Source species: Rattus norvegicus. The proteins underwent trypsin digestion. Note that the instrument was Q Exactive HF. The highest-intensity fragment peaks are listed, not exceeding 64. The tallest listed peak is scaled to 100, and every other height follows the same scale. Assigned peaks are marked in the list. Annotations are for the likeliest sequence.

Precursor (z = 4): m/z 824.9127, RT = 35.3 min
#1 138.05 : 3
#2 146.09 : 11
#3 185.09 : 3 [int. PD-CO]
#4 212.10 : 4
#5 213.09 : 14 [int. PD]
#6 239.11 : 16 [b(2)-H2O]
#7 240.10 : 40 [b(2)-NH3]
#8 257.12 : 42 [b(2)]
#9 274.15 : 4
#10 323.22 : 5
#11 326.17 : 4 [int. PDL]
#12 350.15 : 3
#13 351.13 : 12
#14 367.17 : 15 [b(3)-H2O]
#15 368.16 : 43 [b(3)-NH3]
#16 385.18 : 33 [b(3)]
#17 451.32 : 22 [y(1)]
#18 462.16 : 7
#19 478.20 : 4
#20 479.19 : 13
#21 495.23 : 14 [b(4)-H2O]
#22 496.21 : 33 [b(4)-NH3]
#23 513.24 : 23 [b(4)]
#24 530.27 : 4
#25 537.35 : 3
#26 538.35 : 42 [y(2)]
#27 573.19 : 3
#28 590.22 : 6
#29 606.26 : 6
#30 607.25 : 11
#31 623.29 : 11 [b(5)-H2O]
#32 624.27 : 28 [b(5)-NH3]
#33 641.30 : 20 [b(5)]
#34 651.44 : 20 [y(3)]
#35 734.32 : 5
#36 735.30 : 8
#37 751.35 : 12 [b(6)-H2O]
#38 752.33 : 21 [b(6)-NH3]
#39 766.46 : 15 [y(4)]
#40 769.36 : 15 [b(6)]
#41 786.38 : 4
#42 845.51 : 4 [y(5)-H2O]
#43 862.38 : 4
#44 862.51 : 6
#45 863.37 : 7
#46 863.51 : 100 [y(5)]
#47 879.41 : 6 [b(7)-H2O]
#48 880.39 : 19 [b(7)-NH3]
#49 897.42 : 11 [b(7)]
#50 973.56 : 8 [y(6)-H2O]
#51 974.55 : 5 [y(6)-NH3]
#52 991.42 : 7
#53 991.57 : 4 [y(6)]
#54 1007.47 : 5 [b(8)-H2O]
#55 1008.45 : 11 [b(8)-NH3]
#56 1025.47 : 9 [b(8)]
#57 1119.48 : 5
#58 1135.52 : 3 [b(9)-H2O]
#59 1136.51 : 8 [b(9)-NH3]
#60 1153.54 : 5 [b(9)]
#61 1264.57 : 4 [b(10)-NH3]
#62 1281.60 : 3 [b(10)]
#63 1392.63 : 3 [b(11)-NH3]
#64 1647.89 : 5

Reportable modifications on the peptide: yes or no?
Yep: a TMTpro tag on K24.

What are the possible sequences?
QQQQQQQQQQQQQQQQQQQPDLSK(tmtpro)
ID confidence: almost certain, 99%

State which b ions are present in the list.
b2, b3, b4, b5, b6, b7, b8, b9 and b10.

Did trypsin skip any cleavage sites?
Zero missed sites.

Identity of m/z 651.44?
m/z 651.44 is assigned as y(3), that is, the last 3 residues (LSK), charge 1+.